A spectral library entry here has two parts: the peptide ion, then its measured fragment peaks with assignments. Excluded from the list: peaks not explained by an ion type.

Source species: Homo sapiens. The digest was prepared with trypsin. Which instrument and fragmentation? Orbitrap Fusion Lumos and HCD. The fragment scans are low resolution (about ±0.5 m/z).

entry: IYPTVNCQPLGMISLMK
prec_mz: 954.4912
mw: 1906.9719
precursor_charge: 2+
mz: [129.19, 136.09, 147.17, 249.12, 277.22, 278.16, 478.23, 779.35, 816.60, 989.51, 990.51, 1100.55, 1117.51, 1220.62, 1334.61, 1335.70]
rel_int: [39, 45, 18, 47, 15, 19, 29, 28, 71, 100, 72, 28, 15, 19, 38, 32]
ann: ["y1-18", "imm Y", "y1", "a2", "b2", "y2", "y4", "y7", "y15(2+)", "y9", "y9 isotope", "y10-17", "y10", "y11", "y12", "y12 isotope"]
Estimated confidence: confident

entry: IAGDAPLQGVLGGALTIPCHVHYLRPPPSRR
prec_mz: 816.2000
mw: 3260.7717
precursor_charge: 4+
mz: [175.19, 185.18, 339.23, 743.29, 781.08, 806.32, 875.66, 914.68, 945.78, 1021.74, 1092.78, 1114.22, 1170.86]
rel_int: [32, 33, 24, 35, 41, 24, 35, 31, 100, 36, 25, 45, 41]
ann: ["y1", "b2", "b4-18", "y20(3+)", "y21(3+)", "b9-17", "y24(3+)", "y15(2+)", "y26(3+)", "y17(2+)", "b12", "y20(2+)", "y21(2+)"]
Estimated confidence: confident